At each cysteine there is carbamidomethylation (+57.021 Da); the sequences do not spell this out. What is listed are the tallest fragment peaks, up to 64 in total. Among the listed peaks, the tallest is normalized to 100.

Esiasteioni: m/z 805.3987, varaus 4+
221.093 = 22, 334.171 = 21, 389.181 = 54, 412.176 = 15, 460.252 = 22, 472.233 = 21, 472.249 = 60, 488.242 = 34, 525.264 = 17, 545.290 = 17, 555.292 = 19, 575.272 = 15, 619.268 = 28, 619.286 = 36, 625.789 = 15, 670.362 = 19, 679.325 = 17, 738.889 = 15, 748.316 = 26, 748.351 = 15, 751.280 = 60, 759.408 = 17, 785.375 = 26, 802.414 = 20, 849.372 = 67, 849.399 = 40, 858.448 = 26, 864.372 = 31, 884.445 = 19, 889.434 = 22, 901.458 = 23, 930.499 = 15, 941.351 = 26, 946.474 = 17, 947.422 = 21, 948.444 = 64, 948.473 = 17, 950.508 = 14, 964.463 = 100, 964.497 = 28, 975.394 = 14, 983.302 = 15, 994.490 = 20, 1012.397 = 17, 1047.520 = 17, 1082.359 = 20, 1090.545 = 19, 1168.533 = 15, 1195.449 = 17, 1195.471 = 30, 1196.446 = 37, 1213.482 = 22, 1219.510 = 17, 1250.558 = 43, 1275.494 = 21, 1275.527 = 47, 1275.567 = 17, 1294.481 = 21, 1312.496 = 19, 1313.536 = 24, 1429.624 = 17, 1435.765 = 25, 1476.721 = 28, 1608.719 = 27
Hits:
#1 LAASEAATAISHQAIQILGGM[Oxidation]GYVTEM[Oxidation]PAER, probability 0.90
Chemical formula: C137H224N38O47S2
Error: -2.8 ppm
Explained intensity: 24%
Cleavages seen: 9 of 30
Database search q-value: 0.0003
Protein match: Short-chain specific acyl-CoA dehydrogenase, mitochondrial (Acads, Q07417)
Position in protein: 350-380
Organism: Mus musculus
Measured neutral mass: 3217.566 Da
Labelled peaks: {"472.249": "y4", "619.286": "y5", "748.316": "y6", "849.372": "y7", "948.444": "y8", "1168.533": "y10", "1429.624": "y13", "472.233": "b5", "1435.765": "b15", "555.292": "y5-CH4SO", "785.375": "y7-CH4SO", "884.445": "y8-CH4SO", "525.264": "b6-H2O"}

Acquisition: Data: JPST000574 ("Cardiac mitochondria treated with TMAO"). Species of origin: Mus musculus. Conditions of this sample: run type: fraction series; material: cardiac mitochondria; extract: SDS-PAGE in-gel tryptic digest. The protein sample was treated with trypsin for digestion. Recorded on TripleTOF 5600.